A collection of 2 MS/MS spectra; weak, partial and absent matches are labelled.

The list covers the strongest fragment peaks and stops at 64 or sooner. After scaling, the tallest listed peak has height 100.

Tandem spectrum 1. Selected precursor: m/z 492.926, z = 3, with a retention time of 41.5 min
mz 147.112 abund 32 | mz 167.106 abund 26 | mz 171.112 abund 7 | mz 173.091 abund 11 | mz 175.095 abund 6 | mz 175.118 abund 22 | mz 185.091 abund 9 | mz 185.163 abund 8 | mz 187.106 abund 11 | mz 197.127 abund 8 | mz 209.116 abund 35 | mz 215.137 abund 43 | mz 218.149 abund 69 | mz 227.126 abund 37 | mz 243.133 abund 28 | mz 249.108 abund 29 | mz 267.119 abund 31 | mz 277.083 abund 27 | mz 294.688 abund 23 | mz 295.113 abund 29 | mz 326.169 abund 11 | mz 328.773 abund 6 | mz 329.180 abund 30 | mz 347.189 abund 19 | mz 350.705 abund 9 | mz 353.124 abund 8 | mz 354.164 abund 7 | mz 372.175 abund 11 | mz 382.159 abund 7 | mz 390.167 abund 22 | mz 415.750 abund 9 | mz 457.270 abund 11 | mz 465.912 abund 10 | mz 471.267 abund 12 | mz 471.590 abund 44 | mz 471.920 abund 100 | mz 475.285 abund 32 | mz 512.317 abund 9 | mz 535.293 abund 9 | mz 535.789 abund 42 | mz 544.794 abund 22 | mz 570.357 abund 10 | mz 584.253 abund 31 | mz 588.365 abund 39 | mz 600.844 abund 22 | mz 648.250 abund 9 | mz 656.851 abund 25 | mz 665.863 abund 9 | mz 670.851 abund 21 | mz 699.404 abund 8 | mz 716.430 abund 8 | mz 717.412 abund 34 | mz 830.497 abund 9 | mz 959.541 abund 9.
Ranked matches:
- M(+15.99)ELQEIQ(+0.98)LKEAK, probability 0.50
- M(+15.99)EIQEIQ(+0.98)LKEAK, probability 0.50
Identified fragments for the leading candidate: {"147.112": "y1", "215.137": "internal EL-28", "218.149": "y2", "243.133": "internal EL", "277.083": "b2", "294.688": "y5(2+)", "326.169": "b3-64", "329.180": "y3-18", "347.189": "y3", "354.164": "internal EIQ(+0.98)-18", "372.175": "internal EIQ(+0.98)", "390.167": "b3", "415.750": "y7(2+)", "457.270": "y4-18", "471.267": "y8-18(2+)", "471.590": "p-64(3+)", "475.285": "y4", "535.293": "y9-18(2+)", "535.789": "y9-17(2+)", "570.357": "y5-18", "588.365": "y5", "600.844": "y10(2+)", "656.851": "y11-17(2+)", "699.404": "y6-18", "717.412": "y6", "830.497": "y7", "959.541": "y8"}

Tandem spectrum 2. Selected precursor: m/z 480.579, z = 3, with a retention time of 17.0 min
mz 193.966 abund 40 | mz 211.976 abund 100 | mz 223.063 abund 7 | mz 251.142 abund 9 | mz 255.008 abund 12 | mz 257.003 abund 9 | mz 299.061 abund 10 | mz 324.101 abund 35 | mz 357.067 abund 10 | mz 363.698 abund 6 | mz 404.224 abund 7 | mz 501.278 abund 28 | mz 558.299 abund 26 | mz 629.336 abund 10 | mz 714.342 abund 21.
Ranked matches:
- KGETGPSGPAGPTGAR, probability 0.90
Identified fragments: {"251.142": "y5(2+)", "363.698": "y8(2+)", "404.224": "y4", "501.278": "y5", "558.299": "y6", "629.336": "y7", "714.342": "b8"}

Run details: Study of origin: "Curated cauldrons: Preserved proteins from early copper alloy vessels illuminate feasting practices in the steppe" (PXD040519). Biological source: Ovis aries. Proteomic analysis of food residues scraped from the inside of early copper-alloy cauldrons from Maykop-period burials, to identify which foods were cooked or served in them. Each run is the residue from one cauldron sample; there are no experimental groups. Residue (~10 mg) demineralised in EDTA, GuHCl denaturation, TCEP/CAA reduction/alkylation, SP3 bead clean-up, trypsin digestion, StageTip purification; nanoLC C18 (HSS T3) DDA HCD on Orbitrap. Experimental condition: material: food residue from copper-alloy cauldron; setting: archaeological burial context; site: Inozemtsevo cauldron. Proteins were digested with trypsin. Instrument: Q Exactive.